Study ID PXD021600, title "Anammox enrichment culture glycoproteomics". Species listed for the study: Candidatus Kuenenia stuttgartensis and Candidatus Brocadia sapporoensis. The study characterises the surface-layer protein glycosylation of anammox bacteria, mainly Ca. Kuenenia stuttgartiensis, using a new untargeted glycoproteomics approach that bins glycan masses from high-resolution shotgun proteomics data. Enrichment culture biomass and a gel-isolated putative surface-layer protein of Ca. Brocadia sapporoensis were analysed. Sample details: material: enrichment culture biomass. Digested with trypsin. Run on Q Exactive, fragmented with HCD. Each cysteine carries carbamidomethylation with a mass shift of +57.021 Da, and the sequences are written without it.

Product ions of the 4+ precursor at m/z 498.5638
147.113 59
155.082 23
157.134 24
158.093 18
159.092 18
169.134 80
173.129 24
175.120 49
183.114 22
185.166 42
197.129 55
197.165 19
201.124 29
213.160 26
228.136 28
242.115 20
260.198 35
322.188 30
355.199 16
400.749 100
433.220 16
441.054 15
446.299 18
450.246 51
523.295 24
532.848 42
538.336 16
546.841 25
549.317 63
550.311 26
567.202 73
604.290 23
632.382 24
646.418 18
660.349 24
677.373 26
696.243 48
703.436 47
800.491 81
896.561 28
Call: KIAIENKVPVVPGSLSVIK
Estimated confidence: 0.90
Not ruled out: none in contention
Modified residues: none; Chemical formula: C92H163N23O25; Theoretical neutral mass: 1990.2190 Da; Error: +3.5 ppm; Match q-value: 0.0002; Species: Kuenenia stuttgartiensis; Residues whose order the peaks leave open: K1-V8, P9-V10, S14-L15, S16-V17
Interpreted peaks: 147.113 -> y1+, 242.115 -> internal-PGS, 260.198 -> y2+, 355.199 -> internal-PGSL, 400.749 -> y8++, 446.299 -> y4+, 538.336 -> b10-NH3++, 546.841 -> b10++, 646.418 -> y6+, 703.436 -> y7+, 800.491 -> y8+, 896.561 -> b8+